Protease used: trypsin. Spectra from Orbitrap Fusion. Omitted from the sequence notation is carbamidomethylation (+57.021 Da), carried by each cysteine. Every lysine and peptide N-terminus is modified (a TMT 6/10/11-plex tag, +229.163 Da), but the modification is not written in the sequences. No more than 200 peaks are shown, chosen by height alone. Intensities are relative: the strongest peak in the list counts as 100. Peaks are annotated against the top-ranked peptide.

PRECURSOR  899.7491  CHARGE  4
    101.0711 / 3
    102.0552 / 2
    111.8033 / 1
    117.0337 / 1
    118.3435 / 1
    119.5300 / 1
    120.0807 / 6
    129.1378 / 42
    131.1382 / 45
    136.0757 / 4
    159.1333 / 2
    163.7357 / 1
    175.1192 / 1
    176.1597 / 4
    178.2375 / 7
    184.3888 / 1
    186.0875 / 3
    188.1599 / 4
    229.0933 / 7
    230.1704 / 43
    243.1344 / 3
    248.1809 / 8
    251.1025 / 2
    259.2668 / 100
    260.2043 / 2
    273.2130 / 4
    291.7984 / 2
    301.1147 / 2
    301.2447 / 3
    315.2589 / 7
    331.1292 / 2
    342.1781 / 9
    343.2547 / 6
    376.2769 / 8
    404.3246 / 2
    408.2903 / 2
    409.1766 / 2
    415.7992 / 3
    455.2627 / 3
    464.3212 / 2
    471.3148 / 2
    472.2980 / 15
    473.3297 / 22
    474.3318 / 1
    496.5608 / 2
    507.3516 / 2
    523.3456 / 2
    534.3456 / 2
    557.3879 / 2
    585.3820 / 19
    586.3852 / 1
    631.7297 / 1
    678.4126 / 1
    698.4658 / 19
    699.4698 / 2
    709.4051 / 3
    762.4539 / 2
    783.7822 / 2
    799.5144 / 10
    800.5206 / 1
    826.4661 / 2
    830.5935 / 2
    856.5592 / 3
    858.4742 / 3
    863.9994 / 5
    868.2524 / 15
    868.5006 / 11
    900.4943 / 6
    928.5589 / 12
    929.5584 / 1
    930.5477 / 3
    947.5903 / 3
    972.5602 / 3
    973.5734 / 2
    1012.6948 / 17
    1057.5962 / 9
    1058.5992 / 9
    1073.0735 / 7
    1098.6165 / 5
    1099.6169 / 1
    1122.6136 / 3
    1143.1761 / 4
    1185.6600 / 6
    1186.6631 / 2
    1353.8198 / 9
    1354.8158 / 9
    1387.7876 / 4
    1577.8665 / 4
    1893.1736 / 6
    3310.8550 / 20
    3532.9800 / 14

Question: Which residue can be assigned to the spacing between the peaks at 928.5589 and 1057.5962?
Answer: Delta = 129.0373; match: glutamate (E) (residue mass 129.0426).

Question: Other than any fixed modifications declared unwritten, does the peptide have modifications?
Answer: Yes, the following: oxidation on M12 and oxidation on M18.

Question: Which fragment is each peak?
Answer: 376.2769 y1; 473.3297 y2; 830.5935 y3; 415.7992 y3++; 709.4051 y8++; 343.2547 b1; 472.2980 b2; 585.3820 b3; 698.4658 b4; 799.5144 b5; 928.5589 b6; 1057.5962 b7; 1185.6600 b8; 1012.6948 y5-CH4SO; 1353.8198 y8-CH4SO; 315.2589 a1; 557.3879 a3; 101.0711 immonium Q; 102.0552 immonium E; 120.0807 immonium F; 230.1704 whole tag; 129.1378 tag reporter; 131.1382 tag reporter; 474.3318 y2 M+1; 586.3852 b3 M+1; 699.4698 b4 M+1; 800.5206 b5 M+1; 929.5584 b6 M+1; 1058.5992 b7 M+1; 1186.6631 b8 M+1; 1354.8158 y8-CH4SO M+1

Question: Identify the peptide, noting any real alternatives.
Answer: LELLTEEQFNEM[Oxidation]VKPEDM[Oxidation]VKPK, probability 99%